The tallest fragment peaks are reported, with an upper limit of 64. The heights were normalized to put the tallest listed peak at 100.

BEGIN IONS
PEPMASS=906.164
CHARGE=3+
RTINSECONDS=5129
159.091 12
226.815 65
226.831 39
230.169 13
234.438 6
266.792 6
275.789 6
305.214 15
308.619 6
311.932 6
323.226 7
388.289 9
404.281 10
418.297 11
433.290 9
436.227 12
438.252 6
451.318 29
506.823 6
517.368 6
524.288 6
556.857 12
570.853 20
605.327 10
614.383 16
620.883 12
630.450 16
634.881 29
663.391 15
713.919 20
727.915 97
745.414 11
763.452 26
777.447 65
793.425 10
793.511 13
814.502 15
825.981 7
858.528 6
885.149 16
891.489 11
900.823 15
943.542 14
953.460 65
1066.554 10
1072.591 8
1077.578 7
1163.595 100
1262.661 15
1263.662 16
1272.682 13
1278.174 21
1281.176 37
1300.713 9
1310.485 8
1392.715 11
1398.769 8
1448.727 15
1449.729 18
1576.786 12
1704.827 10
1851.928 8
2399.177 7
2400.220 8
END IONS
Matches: {"(+304.21)-QK(+304.21)FQQGEVPLPSFWGGFR": "99%"}
Matched intensity: 46%
Observed mass: 2715.470 Da
Stretches of unproven order: Q1-K2, P11-W14, G15-R18
Peak labels: 1163.595: y10, 727.915: b7^2, 777.447: b8^2, 953.460: y8, 634.881: b5^2, 570.853: b4^2, 1449.729: y13 iso1, 1263.662: y11 iso1, 1448.727: y13, 305.214: cleaved tag, 1262.661: y11, 663.391: b6^2, 436.227: y4, 159.091: imm(W), 1576.786: y14, 433.290: b2^2, 825.981: b9^2, 506.823: b3^2

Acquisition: Cleavage enzyme: trypsin. Analysis was carried out on Orbitrap Fusion Lumos.